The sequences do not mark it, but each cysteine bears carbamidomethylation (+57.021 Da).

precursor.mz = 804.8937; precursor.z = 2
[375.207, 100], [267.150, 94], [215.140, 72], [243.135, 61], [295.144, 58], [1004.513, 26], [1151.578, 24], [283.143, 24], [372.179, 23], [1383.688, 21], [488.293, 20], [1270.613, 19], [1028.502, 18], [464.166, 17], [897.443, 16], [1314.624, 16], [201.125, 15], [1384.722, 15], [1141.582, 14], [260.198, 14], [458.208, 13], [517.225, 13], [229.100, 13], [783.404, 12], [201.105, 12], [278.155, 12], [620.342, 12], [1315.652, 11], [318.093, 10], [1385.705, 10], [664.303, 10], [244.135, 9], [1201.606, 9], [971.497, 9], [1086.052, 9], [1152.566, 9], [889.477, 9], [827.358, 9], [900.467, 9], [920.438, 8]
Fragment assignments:
mz,ion
278.155,y2
375.207,y3
488.293,y4
889.477,y8
1004.513,y9
1151.578,y10
1314.624,y11
295.144,b2
458.208,b3
267.150,a2
201.105,PM-CO internal
229.100,PM internal
Best candidate: FFYFDSSNIIPMK
Estimated confidence: firm
Calculated mass: 1607.7694 Da
Matched intensity: 45%
Bonds covered: 7 of 12
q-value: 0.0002
Residues whose order the peaks leave open: S6-I9, M12-K13

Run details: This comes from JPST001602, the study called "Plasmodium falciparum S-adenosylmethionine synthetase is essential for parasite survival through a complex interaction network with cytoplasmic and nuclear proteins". Sample conditions: organism: Plasmodium falciparum; strain: NF54; extract: streptavidin pull-down of biotinylated proteins; method: nanoLC-MS/MS Orbitrap Exploris 480 DDA positive mode. Enzyme: trypsin. These are HCD spectra.